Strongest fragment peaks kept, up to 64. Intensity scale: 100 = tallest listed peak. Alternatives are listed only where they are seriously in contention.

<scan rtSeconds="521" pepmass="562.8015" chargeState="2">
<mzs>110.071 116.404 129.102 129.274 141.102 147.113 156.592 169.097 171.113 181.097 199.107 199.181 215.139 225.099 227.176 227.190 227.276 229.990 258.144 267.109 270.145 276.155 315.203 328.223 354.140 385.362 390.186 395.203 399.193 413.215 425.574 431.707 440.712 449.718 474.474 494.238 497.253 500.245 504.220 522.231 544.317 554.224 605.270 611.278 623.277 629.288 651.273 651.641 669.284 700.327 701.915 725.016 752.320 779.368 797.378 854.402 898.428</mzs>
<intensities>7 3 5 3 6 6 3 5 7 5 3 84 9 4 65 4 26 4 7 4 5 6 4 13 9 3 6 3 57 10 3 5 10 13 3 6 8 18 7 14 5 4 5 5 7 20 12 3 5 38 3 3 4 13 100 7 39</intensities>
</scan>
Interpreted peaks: y_1 +K at 147.11, y_2 +E at 276.16, y_3 +H at 413.22, y_4 +S at 500.25, y_5 +E at 629.29, y_6 +A at 700.33, y_7 +P at 797.38, y_7²⁺ at 399.19, y_8 +T at 898.43, y_8²⁺ at 449.72, b_2 +LL at 227.18, b_3 +T at 328.22, y_1-H2O at 129.10, y_2-H2O at 258.14, y_3-H2O at 395.20, y_5-H2O at 611.28, y_7-H2O at 779.37, y_7-H2O²⁺ at 390.19, y_8-H2O²⁺ at 440.71, y_9-H2O²⁺ at 497.25, a_2 at 199.18, internal-PA-CO at 141.10, internal-PA at 169.10, internal-TP-CO at 171.11, internal-TP-H2O at 181.10, internal-TP at 199.11, internal-LT at 215.14, internal-SH at 225.10, internal-HE at 267.11, internal-TPA at 270.15, internal-ESH at 354.14, internal-PAESH at 522.23, internal-PAESHE at 651.27, imm(H) at 110.07
Interpretation: LLTPAESHEK
Match confidence: almost certain
Also possible: nothing close
Mods: none | Matched intensity: 84% | Bonds covered: 8 of 9 | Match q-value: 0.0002 | Neutral mass: 1123.588 Da | Stretches of unproven order: none

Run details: Digested with trypsin. These are HCD spectra.